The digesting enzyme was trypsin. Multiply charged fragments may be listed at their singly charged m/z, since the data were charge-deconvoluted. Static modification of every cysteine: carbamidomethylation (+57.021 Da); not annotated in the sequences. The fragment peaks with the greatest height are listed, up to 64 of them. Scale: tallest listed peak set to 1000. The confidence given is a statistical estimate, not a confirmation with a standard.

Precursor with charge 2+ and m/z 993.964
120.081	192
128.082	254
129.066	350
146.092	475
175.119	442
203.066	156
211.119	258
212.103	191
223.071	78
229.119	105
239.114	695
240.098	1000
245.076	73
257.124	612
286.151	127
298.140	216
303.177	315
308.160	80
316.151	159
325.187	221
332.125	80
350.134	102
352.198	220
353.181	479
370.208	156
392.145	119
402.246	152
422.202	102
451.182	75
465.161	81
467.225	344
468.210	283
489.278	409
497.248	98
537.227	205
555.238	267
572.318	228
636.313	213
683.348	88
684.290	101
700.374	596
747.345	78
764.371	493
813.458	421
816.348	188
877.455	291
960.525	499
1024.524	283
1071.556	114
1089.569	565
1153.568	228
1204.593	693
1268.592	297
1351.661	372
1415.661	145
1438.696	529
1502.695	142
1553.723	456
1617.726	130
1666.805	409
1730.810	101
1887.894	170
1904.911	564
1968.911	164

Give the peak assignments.
| m/z | ion |
|---|---|
| 175.119 | y1 |
| 303.177 | y2 |
| 402.246 | y3 |
| 489.278 | y4 |
| 636.313 | y5 |
| 764.371 | y6 |
| 877.455 | y7 |
| 1024.524 | y8 |
| 1153.568 | y9 |
| 1268.592 | y10 |
| 1415.661 | y11 |
| 1502.695 | y12 |
| 1617.726 | y13 |
| 1730.810 | y14 |
| 257.124 | b2 |
| 370.208 | b3 |
| 286.151 | y2-NH3 |
| 572.318 | y5-CH4SO |
| 700.374 | y6-CH4SO |
| 747.345 | y6-NH3 |
| 813.458 | y7-CH4SO |
| 960.525 | y8-CH4SO |
| 1089.569 | y9-CH4SO |
| 1204.593 | y10-CH4SO |
| 1351.661 | y11-CH4SO |
| 1438.696 | y12-CH4SO |
| 1553.723 | y13-CH4SO |
| 1666.805 | y14-CH4SO |
| 239.114 | b2-H2O |
| 240.098 | b2-NH3 |
| 352.198 | b3-H2O |
| 353.181 | b3-NH3 |
| 467.225 | b4-H2O |
| 468.210 | b4-NH3 |
| 555.238 | b5-NH3 |
| 816.348 | b7-H2O |
| 203.066 | internal DS |
| 229.119 | internal LD |
| 245.076 | internal DE |
| 298.140 | internal LDS-H2O |
| 316.151 | internal LDS |
| 332.125 | internal DSF-H2O |
| 350.134 | internal DSF |
| 392.145 | internal FDE |
| 465.161 | internal DSFD |
| 120.081 | F immonium |

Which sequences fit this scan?
QQLDSFDEFIQM(ox)SVQR, probability 99%

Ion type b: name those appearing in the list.
b2 and b3.

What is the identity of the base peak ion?
m/z 240.098 is labelled b2-NH3, which refers to the first 2 residues (QQ), charge 1+ after loss of ammonia.

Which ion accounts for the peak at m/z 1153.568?
m/z 1153.568 represents y9, namely the last 9 residues (EFIQMSVQR), charge 1+.